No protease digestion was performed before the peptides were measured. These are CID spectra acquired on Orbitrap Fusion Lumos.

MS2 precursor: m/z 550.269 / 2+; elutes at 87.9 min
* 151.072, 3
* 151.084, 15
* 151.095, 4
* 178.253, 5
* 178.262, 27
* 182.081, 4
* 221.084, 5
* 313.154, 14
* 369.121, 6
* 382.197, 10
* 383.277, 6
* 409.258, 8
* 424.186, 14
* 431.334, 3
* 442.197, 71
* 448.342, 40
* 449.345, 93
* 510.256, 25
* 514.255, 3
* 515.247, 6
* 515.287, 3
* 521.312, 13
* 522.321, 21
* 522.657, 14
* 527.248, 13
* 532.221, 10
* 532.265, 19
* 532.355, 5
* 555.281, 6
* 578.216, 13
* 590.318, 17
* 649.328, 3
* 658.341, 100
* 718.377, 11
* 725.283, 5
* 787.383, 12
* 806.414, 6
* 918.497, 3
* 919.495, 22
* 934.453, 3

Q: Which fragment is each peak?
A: 313.154: y2 | 442.197: y3 | 555.281: y4 | 658.341: b6 | 787.383: b7 | 934.453: b8 | 424.186: y3-H2O | 527.248: b5-H2O

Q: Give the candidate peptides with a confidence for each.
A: SEQSLIEFF (near certain, 99%)
Another precursor seems to contribute: SFELLQLSY, charge 2, m/z 550.29; its peaks: 182.081: y1 | 382.197: y3 | 510.256: y4 | 590.318: b5 | 718.377: b6 | 918.497: b8